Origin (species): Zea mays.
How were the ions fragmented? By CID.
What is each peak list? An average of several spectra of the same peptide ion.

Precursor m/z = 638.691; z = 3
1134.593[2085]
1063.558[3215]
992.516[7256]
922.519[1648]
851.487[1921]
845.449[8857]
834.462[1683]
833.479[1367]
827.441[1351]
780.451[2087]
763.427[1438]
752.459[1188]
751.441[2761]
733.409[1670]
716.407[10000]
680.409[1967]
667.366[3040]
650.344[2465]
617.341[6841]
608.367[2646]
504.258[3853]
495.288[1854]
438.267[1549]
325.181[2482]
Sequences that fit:
1. TAPINIGLAAFEVIDEIK: probable, 90%
Formula: C88H144N20O27 | Calculated monoisotopic mass: 1913.0510 Da | Intensity explained: 91%
Peak annotations: 325.181 -> internal PIN, 438.267 -> internal PINI, 495.288 -> internal PINIG, 504.258 -> y4, 608.367 -> internal PINIGL, 617.341 -> y5, 650.344 -> b7-17, 667.366 -> b7, 716.407 -> y6, 752.459 -> a8, 763.427 -> b8-17, 780.451 -> b8, 827.441 -> y7-18, 833.479 -> b9-18, 834.462 -> b9-17, 845.449 -> y7, 851.487 -> b9, 922.519 -> b10, 992.516 -> y8, 1063.558 -> y9, 1134.593 -> y10